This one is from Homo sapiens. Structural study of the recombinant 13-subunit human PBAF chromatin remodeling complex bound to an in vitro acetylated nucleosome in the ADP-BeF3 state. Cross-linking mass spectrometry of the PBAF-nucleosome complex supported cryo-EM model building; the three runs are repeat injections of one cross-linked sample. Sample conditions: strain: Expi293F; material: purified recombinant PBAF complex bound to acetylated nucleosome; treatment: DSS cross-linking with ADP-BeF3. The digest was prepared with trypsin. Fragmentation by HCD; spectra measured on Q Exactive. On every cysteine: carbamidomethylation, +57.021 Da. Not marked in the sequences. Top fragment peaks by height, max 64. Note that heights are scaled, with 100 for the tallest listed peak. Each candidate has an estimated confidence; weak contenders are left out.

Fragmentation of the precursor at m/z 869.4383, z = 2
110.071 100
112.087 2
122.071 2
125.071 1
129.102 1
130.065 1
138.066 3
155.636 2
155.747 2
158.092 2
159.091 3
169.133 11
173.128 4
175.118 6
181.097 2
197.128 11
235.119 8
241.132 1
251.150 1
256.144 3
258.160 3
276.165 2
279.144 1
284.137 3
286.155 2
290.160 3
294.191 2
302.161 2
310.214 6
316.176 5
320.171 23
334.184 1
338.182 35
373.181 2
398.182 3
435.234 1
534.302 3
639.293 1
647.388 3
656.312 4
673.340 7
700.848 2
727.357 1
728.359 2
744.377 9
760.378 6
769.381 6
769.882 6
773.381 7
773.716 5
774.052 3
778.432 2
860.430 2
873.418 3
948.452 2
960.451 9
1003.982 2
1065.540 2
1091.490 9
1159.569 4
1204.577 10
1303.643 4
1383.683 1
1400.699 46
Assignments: {"immonium H": 110.071, "immonium R-NH3": 112.087, "y1-NH3": 158.092, "immonium W": 159.091, "int PV-CO": 169.133, "a2": 173.128, "y1": 175.118, "int PV": 197.128, "int HP": 235.119, "int LH": 251.150, "int PW-CO": 256.144, "y2": 276.165, "int PW": 284.137, "int PVL": 310.214, "b3-H2O": 320.171, "int HPV": 334.184, "b3": 338.182, "y3-NH3": 373.181, "int PWN": 398.182, "b4": 435.234, "b5": 534.302, "b6": 647.388, "y5-NH3": 656.312, "y5": 673.340, "y12++": 700.848, "y6-NH3": 727.357, "y6": 744.377, "y13-H2O++": 760.378, "y13++": 769.381, "y13++ isotope": 769.882, "b14-H2O++": 773.381, "b7": 778.432, "precursor-H2O++": 860.430, "y7": 873.418, "y8": 960.451, "b10": 1065.540, "y9": 1091.490, "y10": 1204.577, "y11": 1303.643, "y12": 1400.699}
First choice: SLHPVLMSEAPWNTR - almost certain
Modified residues: none
Monoisotopic mass: 1736.8668 Da
Cleavages seen: 11 of 14
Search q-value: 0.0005
Source protein: Actin-like protein 6A (ACTL6A, O96019)
Residues: 116-130
Precursor neutral mass: 1736.862 Da